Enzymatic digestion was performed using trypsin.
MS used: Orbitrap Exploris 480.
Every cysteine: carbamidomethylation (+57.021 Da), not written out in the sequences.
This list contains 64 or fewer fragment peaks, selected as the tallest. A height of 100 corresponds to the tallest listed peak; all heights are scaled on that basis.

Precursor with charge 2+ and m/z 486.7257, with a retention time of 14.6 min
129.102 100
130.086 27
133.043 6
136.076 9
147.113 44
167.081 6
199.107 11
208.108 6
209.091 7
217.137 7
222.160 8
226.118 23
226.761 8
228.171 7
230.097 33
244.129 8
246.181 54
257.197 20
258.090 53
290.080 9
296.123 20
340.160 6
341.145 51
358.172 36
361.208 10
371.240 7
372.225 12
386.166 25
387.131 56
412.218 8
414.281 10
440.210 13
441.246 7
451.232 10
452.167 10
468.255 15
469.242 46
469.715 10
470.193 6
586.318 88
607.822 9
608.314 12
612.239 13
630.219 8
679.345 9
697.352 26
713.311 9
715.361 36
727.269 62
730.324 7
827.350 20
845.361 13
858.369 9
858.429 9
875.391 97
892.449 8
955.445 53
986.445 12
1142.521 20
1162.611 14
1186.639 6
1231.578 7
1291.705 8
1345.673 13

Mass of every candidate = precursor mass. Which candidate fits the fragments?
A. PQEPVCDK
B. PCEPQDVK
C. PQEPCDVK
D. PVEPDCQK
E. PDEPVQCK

It's B: PCEPQDVK.

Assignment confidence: very high, 99%
Peaks accounted for: 129.102 [y1-18] | 875.391 [y7] | 586.318 [y5] | 727.269 [b6] | 387.131 [b3] | 246.181 [y2] | 258.090 [b2] | 341.145 [internal-PQD] | 147.113 [y1] | 715.361 [y6] | 230.097 [a2] | 130.086 [y1-17] | 697.352 [y6-18] | 226.118 [internal-PQ] | 440.210 [internal-PQDV] | 612.239 [b5] | 361.208 [y3] | 290.080 [internal-CE] | 858.369 [y7-17] | 228.171 [y2-18] | 133.043 [immonium C(cam)]